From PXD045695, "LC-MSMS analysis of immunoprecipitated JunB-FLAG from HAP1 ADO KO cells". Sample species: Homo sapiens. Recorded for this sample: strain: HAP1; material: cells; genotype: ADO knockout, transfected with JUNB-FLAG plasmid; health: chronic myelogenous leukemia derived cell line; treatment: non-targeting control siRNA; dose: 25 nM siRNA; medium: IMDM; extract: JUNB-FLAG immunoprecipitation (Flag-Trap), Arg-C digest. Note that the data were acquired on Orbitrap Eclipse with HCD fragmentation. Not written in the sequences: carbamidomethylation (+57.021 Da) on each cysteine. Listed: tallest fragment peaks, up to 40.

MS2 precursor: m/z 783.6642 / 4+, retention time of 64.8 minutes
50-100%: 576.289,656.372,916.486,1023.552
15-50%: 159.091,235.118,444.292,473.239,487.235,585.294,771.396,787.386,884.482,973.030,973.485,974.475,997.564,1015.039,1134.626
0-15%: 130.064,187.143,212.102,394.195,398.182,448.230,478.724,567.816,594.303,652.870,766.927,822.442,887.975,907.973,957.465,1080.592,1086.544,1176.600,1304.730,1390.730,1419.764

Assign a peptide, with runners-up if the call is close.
{"PHNVQPNWITLGNQLDGIHLLDPDVVAR": "confident"}

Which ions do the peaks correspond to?
159.09 = imm. W, 212.10 = internal PN, 235.12 = b2, 394.20 = b7^2+, 398.18 = internal PNW, 444.29 = y4, 448.23 = b4, 478.72 = b8-NH3^2+, 487.24 = b8^2+, 567.82 = y10^2+, 576.29 = b5, 585.29 = b10-H2O^2+, 594.30 = b10^2+, 652.87 = y12^2+, 656.37 = y6, 766.93 = y14^2+, 771.40 = y7, 787.39 = b7, 822.44 = y15-NH3^2+, 884.48 = y8, 887.98 = y16^2+, 907.97 = y17-NH3^2+, 916.49 = y17^2+, 973.03 = y18^2+, 997.56 = y9, 1015.04 = y19-NH3^2+, 1023.55 = y19^2+, 1086.54 = b9, 1134.63 = y10, 1304.73 = y12, 1419.76 = y13